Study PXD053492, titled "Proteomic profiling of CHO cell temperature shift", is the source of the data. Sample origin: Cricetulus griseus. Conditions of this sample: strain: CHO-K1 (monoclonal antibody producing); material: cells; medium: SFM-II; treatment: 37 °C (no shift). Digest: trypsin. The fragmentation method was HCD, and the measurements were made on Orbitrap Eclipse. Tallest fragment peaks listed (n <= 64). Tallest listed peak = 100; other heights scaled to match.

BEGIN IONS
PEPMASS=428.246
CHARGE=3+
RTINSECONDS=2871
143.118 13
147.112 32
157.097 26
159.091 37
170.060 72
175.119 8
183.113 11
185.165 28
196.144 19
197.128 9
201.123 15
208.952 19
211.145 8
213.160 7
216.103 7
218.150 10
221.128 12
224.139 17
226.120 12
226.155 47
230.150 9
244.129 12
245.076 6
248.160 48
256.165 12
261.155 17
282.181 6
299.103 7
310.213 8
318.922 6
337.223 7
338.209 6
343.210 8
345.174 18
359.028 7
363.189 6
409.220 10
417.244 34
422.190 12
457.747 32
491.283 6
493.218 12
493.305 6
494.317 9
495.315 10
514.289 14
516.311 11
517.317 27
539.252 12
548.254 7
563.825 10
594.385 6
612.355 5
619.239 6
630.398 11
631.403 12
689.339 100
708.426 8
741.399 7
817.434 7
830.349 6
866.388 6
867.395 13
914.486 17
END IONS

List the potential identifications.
{"GVVLPKPVGTC(cam)R": "firm"}

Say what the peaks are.
175.119 = y1 +R, 493.218 = y4 +GTC(cam), 689.339 = y6 +PV, 345.174 = y6 2+, 817.434 = y7 +K, 409.220 = y7 2+, 914.486 = y8 +P, 457.747 = y8 2+, 514.289 = y9 2+ +L, 563.825 = y10 2+ +V, 157.097 = b2 +GV, 256.165 = b3 +V, 337.223 = b7-H2O 2+, 310.213 = int VLP

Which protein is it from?
Glycylpeptide N-tetradecanoyltransferase (Nmt1, A0A8C2MNF6), residues 283 to 294; the same sequence is also encoded elsewhere (other genes: 1).

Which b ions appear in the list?
b2 and b3.

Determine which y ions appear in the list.
y1, y4, y6, y7, y8, y9 and y10.

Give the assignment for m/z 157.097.
m/z 157.097 is due to b2, that is, the first 2 residues (GV), charge 1+.